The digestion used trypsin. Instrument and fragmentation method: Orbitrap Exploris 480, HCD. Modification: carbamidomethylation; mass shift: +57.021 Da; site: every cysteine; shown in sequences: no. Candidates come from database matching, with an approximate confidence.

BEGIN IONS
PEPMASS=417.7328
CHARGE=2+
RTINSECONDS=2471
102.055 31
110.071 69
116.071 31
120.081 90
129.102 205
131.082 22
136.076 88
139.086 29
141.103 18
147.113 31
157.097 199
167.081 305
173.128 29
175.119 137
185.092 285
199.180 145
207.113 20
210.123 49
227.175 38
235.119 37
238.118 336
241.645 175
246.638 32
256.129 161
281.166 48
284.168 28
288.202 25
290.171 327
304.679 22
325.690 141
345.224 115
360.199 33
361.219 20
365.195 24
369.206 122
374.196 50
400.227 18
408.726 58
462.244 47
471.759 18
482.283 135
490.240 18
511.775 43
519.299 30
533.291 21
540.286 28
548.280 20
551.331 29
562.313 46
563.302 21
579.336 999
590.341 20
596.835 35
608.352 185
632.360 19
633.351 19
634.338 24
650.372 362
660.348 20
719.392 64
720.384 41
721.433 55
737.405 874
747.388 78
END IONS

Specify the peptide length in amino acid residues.
Peptide length = 8 residues.

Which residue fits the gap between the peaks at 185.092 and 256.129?
The step is 71.037; alanine (A) has residue mass 71.037 and matches it.

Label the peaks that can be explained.
110.071 -> imm H | 157.097 -> a2 | 167.081 -> b2-H2O | 175.119 -> y1 | 185.092 -> b2 | 235.119 -> internal PH | 238.118 -> b3-H2O | 241.645 -> y4²⁺ | 256.129 -> b3 | 288.202 -> y2 | 290.171 -> y5²⁺ | 325.690 -> y6²⁺ | 345.224 -> y3 | 360.199 -> y7-H2O²⁺ | 369.206 -> y7²⁺ | 408.726 -> p-H2O²⁺ | 462.244 -> a5 | 482.283 -> y4 | 490.240 -> b5 | 562.313 -> y5-NH3 | 579.336 -> y5 | 633.351 -> y6-NH3 | 650.372 -> y6 | 660.348 -> b7 | 719.392 -> y7-H2O | 720.384 -> y7-NH3 | 737.405 -> y7

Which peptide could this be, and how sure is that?
PSAPHGLR (confidence 99%)